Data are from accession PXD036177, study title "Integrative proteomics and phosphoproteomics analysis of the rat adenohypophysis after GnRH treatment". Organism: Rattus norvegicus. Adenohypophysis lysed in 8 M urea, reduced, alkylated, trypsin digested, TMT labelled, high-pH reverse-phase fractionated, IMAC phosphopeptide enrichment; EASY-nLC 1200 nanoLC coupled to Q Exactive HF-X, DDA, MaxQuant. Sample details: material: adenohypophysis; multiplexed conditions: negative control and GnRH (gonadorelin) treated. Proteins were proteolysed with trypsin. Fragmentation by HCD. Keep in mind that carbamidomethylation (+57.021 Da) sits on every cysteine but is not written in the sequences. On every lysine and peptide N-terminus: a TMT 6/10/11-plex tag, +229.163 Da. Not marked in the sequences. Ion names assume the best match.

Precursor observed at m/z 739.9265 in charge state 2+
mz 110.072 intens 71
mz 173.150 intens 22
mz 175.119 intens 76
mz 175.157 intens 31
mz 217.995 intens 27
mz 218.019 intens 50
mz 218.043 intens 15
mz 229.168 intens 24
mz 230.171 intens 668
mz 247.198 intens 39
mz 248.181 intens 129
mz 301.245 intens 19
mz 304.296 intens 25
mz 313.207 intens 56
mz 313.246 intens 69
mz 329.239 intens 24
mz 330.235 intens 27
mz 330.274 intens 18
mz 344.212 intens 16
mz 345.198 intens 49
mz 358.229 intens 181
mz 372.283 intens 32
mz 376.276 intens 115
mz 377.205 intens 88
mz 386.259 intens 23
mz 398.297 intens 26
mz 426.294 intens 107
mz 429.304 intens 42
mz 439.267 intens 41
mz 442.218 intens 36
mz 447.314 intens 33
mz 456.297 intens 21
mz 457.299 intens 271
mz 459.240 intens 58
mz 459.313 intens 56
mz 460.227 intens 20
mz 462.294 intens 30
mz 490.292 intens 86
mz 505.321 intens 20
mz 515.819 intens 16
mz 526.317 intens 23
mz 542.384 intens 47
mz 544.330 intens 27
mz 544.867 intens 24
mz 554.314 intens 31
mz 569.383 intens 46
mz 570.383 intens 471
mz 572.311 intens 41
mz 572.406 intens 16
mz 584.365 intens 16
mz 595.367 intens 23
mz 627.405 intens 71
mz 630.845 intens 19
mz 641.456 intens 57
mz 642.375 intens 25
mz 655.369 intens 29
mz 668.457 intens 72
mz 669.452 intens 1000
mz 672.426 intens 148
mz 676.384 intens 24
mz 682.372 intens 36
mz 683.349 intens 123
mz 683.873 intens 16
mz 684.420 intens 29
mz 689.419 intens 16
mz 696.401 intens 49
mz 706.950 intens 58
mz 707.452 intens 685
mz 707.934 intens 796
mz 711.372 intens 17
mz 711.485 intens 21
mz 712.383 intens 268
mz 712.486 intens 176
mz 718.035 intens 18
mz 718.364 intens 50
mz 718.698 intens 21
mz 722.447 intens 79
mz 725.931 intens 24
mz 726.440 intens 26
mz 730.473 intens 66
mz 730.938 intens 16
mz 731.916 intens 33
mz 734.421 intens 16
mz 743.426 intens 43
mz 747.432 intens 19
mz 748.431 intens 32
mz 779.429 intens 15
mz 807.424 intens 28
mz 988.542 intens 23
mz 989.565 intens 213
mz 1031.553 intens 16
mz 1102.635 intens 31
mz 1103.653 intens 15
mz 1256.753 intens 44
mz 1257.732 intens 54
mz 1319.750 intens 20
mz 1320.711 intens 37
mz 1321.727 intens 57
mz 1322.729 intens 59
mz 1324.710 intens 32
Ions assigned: 230.17 [cleaved tag], 376.28 [y(1)], 377.21 [b(1)], 426.29 [b(2)-CH4SO], 429.30 [y(2)-H2O], 447.31 [y(2)], 462.29 [a(2)], 490.29 [b(2)], 672.43 [y(4)], 743.43 [b(5)-CH4SO], 779.43 [a(5)], 807.42 [b(5)], 989.57 [y(7)], 1102.64 [y(8)]
ID: M(ox)IPGYPQAK (90%)
Modified residues: oxidation on M1
Theoretical neutral mass: 1477.8369 Da
Error: +1.1 ppm
Share of listed intensity explained: 20%
Bond coverage: 5 of 8
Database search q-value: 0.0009
Protein's organism: Rattus norvegicus
Measured neutral mass: 1477.838 Da
Order taken from the database: P3-Y5, P6-Q7